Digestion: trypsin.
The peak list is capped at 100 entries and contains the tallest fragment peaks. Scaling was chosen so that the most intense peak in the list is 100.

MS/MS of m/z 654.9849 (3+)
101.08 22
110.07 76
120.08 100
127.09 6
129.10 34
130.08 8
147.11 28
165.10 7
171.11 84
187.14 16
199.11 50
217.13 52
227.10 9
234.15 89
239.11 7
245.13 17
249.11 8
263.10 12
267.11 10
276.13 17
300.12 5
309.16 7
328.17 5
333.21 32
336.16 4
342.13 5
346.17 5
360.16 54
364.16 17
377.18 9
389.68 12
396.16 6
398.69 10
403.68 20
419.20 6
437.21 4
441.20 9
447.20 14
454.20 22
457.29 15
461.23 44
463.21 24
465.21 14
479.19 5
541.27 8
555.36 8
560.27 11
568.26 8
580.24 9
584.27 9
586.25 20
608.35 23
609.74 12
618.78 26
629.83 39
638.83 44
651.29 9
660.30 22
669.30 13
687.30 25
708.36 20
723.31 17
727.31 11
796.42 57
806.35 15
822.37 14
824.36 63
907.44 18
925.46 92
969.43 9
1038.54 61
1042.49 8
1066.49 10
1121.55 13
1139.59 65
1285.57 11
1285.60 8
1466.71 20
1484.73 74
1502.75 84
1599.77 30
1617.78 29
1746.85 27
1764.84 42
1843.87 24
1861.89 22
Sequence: TPFDPEHTIESTFQVSK (prob. 99%)
Calculated mass: 1961.9371 Da; Bonds covered: 13 of 16; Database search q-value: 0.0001; Residues whose order the peaks leave open: P5-E6, S11-T12, F13-Q14
Interpreted peaks: F immonium = 120.08, y8+ = 925.46, y2+ = 234.15, y13+ = 1502.75, a2+ = 171.11, H immonium = 110.07, y13-H2O+ = 1484.73, y10+ = 1139.59, b7+ = 824.36, y9+ = 1038.54, y7+ = 796.42, internal PFD = 360.16, b2+ = 199.11, y11++ = 638.83, y15+ = 1764.84, y11-H2O++ = 629.83, y1-H2O+ = 129.10, y3+ = 333.21, y14-H2O+ = 1599.77, y14+ = 1617.78, y1+ = 147.11, y15-H2O+ = 1746.85, b11-H2O++ = 618.78, b6+ = 687.30, b8++ = 463.21, y16-H2O+ = 1843.87, y5+ = 608.35, b8-H2O++ = 454.20, y16+ = 1861.89, internal PFDPE = 586.25, b7-H2O++ = 403.68, internal PEH = 364.16, internal PFDPEH = 723.31, internal PF = 245.13, internal FQ = 276.13, b7-H2O+ = 806.35, internal PEHT = 465.21, b12-H2O++ = 669.30, internal FD = 263.10, internal EH = 267.11, b10++ = 584.27, internal TFQ = 377.18, internal PE = 227.10, internal HT = 239.11, b3+ = 346.17, internal DPE = 342.13, internal DPEH = 479.19, b3-H2O+ = 328.17